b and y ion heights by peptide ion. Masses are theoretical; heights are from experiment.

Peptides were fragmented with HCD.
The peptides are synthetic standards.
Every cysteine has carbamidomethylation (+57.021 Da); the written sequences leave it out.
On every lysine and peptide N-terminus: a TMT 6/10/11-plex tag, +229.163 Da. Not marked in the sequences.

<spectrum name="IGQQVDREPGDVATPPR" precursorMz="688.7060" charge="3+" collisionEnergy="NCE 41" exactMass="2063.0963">
<mz_values>175.119 272.172 343.254 369.224 400.276 455.243 470.272 513.798 528.334 541.309 578.320 597.815 640.378 655.357 656.393 704.863 712.870 755.461 762.404 768.892 797.923 812.426 848.447 861.432 870.488 909.479 945.500 1038.521 1155.632 1194.623 1309.650 1408.718 1424.733</mz_values>
<intensity_values>0.27 0.09 0.21 0.40 0.12 0.02 0.09 0.16 0.25 0.12 0.08 0.20 0.56 0.03 0.29 0.03 1.00 0.09 0.18 0.02 0.16 0.10 0.05 0.08 0.22 0.43 0.04 0.07 0.01 0.01 0.01 0.01 0.01</intensity_values>
<annotation>"y1" "y2" "b1" "y3" "b2" "y9^2" "y4" "b7^2" "b3" "y5" "b8^2" "y11^2" "y6" "b10^2" "b4" "y13^2" "b11^2" "b5" "b12^2" "y14^2" "b13^2" "y8" "b14^2" "y16^2" "b6" "y9" "b16^2" "y10" "b8" "y11" "y12" "y13" "b11"</annotation>
</spectrum>

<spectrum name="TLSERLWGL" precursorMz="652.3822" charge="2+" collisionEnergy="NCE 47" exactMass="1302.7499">
<mz_values>132.102 189.123 331.218 375.203 408.742 444.302 465.285 531.334 586.835 644.388 660.377 773.430 860.462 973.547</mz_values>
<intensity_values>0.23 0.14 1.00 0.10 0.45 0.80 0.03 0.79 0.03 0.24 0.60 0.06 0.24 0.12</intensity_values>
<annotation>"y1" "y2" "b1" "y3" "b5^2" "b2" "b6^2" "b3" "b8^2" "y5" "b4" "y6" "y7" "y8"</annotation>
</spectrum>

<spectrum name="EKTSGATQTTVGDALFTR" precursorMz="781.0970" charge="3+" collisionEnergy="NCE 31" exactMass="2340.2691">
<mz_values>175.119 276.167 358.739 359.213 409.263 423.235 452.779 481.290 516.808 536.319 567.332 607.356 631.361 681.885 722.383 732.409 779.405 810.454 817.518 867.967 878.473 903.486 960.028 961.572 979.521 992.039 1032.609 1080.568 1084.086 1133.657 1208.627 1261.715 1309.675 1362.763 1380.712 1437.733 1524.765 1625.813</mz_values>
<intensity_values>0.21 0.06 0.09 0.06 0.09 0.09 0.12 0.15 0.35 0.09 0.50 1.00 0.91 0.76 0.12 0.65 0.79 0.12 0.03 1.00 0.50 0.35 0.21 0.06 0.53 0.09 0.15 0.59 0.18 0.12 0.21 0.09 0.18 0.03 0.06 0.06 0.03 0.03</intensity_values>
<annotation>"y1" "y2" "b2^2" "b1" "b3^2" "y3" "b4^2" "b5^2" "b6^2" "y4" "b7^2" "y5" "b8^2" "b9^2" "y6" "b10^2" "y7" "b12^2" "b3" "b13^2" "y8" "b14^2" "b15^2" "b5" "y9" "y17^2" "b6" "y10" "b17^2" "b7" "y11" "b8" "y12" "b9" "y13" "y14" "y15" "y16"</annotation>
</spectrum>

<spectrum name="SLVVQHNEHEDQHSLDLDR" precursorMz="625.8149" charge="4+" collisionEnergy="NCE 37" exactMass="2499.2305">
<mz_values>175.119 317.202 403.230 428.220 430.286 447.274 504.295 506.590 518.257 529.355 568.817 594.962 623.973 628.423 631.341 637.346 682.813 701.867 718.373 756.482 759.381 804.356 823.410 855.432 872.885 893.541 983.490 1098.517 1227.560</mz_values>
<intensity_values>0.96 0.09 0.52 0.09 0.46 0.12 0.24 0.11 0.28 0.89 0.17 0.07 0.07 0.58 0.48 0.13 0.15 0.15 1.00 0.48 0.61 0.14 0.33 0.17 0.11 0.09 0.09 0.11 0.08</intensity_values>
<annotation>"y1" "b1" "y3" "y7^2" "b2" "b6^2" "b7^2" "b11^3" "y4" "b3" "b8^2" "b13^3" "b14^3" "b4" "y5" "b9^2" "y11^2" "b10^2" "y6" "b5" "b11^2" "y13^2" "b12^2" "y7" "y14^2" "b6" "y8" "y9" "y10"</annotation>
</spectrum>

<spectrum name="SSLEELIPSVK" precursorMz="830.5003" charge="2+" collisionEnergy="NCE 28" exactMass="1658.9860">
<mz_values>317.202 376.276 404.234 475.344 517.318 562.376 646.361 659.429 772.513 775.404 885.597 888.488 1001.572 1014.640 1143.682 1185.656 1256.766 1284.725 1343.798</mz_values>
<intensity_values>0.05 0.19 0.06 0.04 0.08 0.03 0.12 1.00 0.16 0.16 0.08 0.29 0.56 0.06 0.04 0.01 0.01 0.03 0.03</intensity_values>
<annotation>"b1" "y1" "b2" "y2" "b3" "y3" "b4" "y4" "y5" "b5" "y6" "b6" "b7" "y7" "y8" "b9" "y9" "b10" "y10"</annotation>
</spectrum>

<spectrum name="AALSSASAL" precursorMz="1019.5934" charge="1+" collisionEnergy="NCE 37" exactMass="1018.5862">
<mz_values>301.207 372.244 485.328 572.361 659.393 730.430 817.462 888.499</mz_values>
<intensity_values>0.55 1.00 0.58 0.43 0.39 0.24 0.24 0.05</intensity_values>
<annotation>"b1" "b2" "b3" "b4" "b5" "b6" "b7" "b8"</annotation>
</spectrum>